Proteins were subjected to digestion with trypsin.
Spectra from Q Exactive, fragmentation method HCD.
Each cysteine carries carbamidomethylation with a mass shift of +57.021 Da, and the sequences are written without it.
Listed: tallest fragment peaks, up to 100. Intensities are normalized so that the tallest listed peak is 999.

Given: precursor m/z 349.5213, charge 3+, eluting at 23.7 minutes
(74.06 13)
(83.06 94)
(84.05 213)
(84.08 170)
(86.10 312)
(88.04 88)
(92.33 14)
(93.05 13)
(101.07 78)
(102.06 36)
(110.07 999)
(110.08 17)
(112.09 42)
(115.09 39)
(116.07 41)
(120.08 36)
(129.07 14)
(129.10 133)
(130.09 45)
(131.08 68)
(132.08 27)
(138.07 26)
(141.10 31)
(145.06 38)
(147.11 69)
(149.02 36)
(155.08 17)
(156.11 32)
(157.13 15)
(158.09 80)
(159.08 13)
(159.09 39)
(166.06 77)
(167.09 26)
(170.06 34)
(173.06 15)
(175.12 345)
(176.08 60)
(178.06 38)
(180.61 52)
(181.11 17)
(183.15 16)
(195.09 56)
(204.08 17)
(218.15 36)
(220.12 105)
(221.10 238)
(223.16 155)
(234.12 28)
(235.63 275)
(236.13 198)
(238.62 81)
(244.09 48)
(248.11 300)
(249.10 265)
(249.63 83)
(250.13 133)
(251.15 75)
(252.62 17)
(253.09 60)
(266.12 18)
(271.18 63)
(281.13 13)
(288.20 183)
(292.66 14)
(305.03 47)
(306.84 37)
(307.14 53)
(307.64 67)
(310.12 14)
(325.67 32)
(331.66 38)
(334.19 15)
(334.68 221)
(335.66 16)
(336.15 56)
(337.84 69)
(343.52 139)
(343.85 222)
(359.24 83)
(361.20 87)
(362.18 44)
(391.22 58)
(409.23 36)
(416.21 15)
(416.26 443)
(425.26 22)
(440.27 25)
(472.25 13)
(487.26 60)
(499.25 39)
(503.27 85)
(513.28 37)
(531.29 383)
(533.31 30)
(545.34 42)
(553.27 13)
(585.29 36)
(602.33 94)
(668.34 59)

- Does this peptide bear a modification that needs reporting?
  None to report.

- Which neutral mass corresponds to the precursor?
  Result 1045.542 Da; calc: (m/z − 1.00728) × 3.

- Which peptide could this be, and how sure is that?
  QHIHDGALR [0.99]

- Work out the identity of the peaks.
  84.05 -> Imm-Q-NH3, 86.10 -> Imm-L/I, 88.04 -> Imm-D, 101.07 -> a1, 110.07 -> Imm-H, 112.09 -> Imm-R-NH3, 129.07 -> GA internal, 145.06 -> DG-CO internal, 158.09 -> y1-NH3, 173.06 -> DG internal, 175.12 -> y1, 223.16 -> HI-CO internal, 244.09 -> DGA internal, 248.11 -> b2-H2O, 249.10 -> b2-NH3, 249.63 -> b4-H2O 2+, 250.13 -> b4-NH3 2+, 251.15 -> HI internal, 253.09 -> HD internal, 266.12 -> b2, 271.18 -> y2-NH3, 288.20 -> y2, 306.84 -> y8 3+, 307.14 -> b5-H2O 2+, 307.64 -> b5-NH3 2+, 310.12 -> HDG internal, 325.67 -> y6-H2O 2+, 334.68 -> y6 2+, 335.66 -> b6-H2O 2+, 336.15 -> b6-NH3 2+, 343.52 -> precursor-H2O 3+, 343.85 -> precursor-NH3 3+, 359.24 -> y3, 361.20 -> b3-H2O, 362.18 -> b3-NH3, 391.22 -> y7 2+, 416.26 -> y4, 499.25 -> b4-NH3, 513.28 -> y5-H2O, 531.29 -> y5, 668.34 -> y6